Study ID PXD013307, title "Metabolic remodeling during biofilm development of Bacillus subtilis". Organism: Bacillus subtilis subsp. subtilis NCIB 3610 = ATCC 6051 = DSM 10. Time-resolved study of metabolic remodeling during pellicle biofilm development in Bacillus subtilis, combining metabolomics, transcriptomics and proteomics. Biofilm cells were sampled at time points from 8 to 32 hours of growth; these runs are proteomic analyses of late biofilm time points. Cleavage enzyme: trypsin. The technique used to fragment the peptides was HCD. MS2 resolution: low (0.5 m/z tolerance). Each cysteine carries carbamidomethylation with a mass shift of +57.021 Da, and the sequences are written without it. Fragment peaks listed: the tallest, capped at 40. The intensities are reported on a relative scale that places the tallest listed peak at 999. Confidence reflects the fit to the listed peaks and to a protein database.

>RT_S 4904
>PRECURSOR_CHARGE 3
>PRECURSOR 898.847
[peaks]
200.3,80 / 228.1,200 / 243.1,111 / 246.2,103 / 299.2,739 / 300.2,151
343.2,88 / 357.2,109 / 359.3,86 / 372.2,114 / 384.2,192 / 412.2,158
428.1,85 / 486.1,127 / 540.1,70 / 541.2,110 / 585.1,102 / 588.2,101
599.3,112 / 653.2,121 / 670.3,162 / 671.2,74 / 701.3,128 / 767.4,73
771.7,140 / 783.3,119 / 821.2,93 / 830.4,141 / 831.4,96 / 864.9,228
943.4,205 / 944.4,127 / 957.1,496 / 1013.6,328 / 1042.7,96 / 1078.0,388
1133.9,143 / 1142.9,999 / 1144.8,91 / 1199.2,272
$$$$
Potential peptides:
1) ALNIEEIIASVK[+70.0419]EATVLELNDLVK: 0.65
2) something unlisted: 0.35
Assignments: 228.1 = y(2)-H2O+ | 246.2 = y(2)+ | 299.2 = b(3)+ | 359.3 = y(3)+ | 384.2 = a(4)+ | 412.2 = b(4)+ | 541.2 = b(5)+ | 588.2 = y(5)+ | 653.2 = b(6)-NH3+ | 670.3 = b(6)+ | 671.2 = b(6)+ M+1 | 701.3 = y(6)+ | 767.4 = b(14)-H2O++ | 771.7 = y(13)++ | 783.3 = b(7)+ | 821.2 = y(14)++ | 830.4 = y(7)+ | 831.4 = y(7)+ M+1 | 864.9 = y(15)++ | 943.4 = y(8)+ | 944.4 = y(8)+ M+1 | 1013.6 = y(18)++ | 1078.0 = y(19)++ | 1199.2 = y(21)++